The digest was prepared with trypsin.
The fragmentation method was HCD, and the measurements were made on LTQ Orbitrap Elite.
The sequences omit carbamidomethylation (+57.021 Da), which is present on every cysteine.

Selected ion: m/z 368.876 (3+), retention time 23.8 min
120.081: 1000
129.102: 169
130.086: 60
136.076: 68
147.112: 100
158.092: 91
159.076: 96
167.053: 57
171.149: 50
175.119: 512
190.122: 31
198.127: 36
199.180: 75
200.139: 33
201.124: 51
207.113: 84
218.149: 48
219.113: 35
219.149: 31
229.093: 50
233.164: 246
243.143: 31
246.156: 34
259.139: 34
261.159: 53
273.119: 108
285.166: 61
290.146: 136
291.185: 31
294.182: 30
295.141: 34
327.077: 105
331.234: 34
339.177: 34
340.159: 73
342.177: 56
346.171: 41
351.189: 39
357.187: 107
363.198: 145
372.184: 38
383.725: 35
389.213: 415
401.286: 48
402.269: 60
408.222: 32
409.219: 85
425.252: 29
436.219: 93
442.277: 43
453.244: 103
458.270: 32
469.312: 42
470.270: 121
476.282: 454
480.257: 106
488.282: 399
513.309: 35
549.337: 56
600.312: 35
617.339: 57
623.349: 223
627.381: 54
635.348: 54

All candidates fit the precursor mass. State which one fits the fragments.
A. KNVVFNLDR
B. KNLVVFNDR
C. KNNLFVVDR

C. Tally of matched b and y ions: 4 for A, 3 for B and 9 for C.

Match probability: 99%
Peaks accounted for:
- y1 +R, 175.119
- y2 +D, 290.146
- y3 +V, 389.213
- y4 +V, 488.282
- y5 +F, 635.348
- b2 +KN, 243.143
- b3 +N, 357.187
- b4 +L, 470.270
- b5 +F, 617.339
- y1-NH3, 158.092
- y2-NH3, 273.119
- y3-NH3, 372.184
- b3-H2O, 339.177
- b3-NH3, 340.159
- b4-NH3, 453.244
- b5-NH3, 600.312
- a4, 442.277
- prec-NH3 3+, 363.198
- int. NN, 229.093
- int. LF-CO, 233.164
- int. LF, 261.159
- int. NNL, 342.177
- imm. F, 120.081